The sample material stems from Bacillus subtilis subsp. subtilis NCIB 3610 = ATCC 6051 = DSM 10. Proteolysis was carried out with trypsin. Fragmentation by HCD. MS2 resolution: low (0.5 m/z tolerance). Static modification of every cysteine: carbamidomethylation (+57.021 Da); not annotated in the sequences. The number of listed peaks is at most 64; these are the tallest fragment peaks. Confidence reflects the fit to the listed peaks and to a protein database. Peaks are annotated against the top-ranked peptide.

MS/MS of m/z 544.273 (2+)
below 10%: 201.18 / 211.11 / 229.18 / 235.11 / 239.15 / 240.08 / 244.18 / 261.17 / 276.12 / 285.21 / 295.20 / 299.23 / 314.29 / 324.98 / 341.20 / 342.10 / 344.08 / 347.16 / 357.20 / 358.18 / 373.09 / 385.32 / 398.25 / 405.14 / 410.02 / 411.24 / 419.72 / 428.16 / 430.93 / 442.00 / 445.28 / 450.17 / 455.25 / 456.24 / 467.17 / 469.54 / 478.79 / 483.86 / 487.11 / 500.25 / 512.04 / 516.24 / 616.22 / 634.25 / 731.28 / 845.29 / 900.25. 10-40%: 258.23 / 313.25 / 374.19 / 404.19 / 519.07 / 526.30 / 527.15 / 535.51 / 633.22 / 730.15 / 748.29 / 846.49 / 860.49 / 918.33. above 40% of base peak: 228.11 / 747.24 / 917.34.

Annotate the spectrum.
747.24 -> y7, 917.34 -> y9, 228.11 -> b3, 918.33 -> y9 isotope, 404.19 -> y4, 748.29 -> y7 isotope, 633.22 -> y6, 535.51 -> precursor-H2O++, 313.25 -> a4, 730.15 -> y7-NH3, 374.19 -> y7++, 860.49 -> y8, 519.07 -> y5, 900.25 -> y9-NH3, 516.24 -> y10++, 430.93 -> y8++, 276.12 -> y2, 455.25 -> b5, 347.16 -> y3, 616.22 -> y6-NH3, 405.14 -> y4 isotope, 634.25 -> y6 isotope, 341.20 -> b4, 731.28 -> y7-NH3 isotope

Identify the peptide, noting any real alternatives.
GIGINNDGAEK (confident)

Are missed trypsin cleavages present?
None were missed.

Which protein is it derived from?
Polyketide synthase PksN (pksN, O31782), residues 1352 to 1362.

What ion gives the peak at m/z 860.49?
m/z 860.49 is identified as y8, representing the last 8 residues (INNDGAEK), charge 1+.

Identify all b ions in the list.
b3, b4 and b5.